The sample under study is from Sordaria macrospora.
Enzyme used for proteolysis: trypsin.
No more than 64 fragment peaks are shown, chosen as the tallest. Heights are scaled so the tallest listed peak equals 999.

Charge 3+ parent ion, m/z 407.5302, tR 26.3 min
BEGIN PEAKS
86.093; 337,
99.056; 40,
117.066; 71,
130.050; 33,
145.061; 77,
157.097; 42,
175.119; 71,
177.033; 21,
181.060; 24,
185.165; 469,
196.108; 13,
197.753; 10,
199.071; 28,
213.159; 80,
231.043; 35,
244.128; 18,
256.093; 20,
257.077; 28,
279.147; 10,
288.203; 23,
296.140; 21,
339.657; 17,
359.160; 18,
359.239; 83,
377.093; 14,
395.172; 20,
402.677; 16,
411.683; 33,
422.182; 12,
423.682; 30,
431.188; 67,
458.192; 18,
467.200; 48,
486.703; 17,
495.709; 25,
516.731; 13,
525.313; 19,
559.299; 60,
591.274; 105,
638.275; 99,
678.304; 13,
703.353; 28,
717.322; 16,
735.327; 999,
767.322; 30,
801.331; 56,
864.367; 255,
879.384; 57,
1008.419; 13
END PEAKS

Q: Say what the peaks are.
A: 175.119 is y1; 185.165 is a2; 213.159 is b2; 244.128 is int VGS; 288.203 is y2; 359.239 is y3; 467.200 is y6-H2O++; 495.709 is y7-H2O++; 767.322 is y4; 864.367 is y5; 1008.419 is y7

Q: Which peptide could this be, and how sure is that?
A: LVGSPC[Glutathione]AIR [highly likely]

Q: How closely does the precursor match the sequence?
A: Compared with the calculated m/z (407.5303), the error amounts to -0.1 ppm.

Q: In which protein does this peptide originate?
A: Histidine kinase/HSP90-like ATPase domain-containing protein (SMACR_04445, A0A8S8ZWW4), residues 570 to 578.

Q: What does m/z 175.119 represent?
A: m/z 175.119: y1, the last residue (R), charge 1+.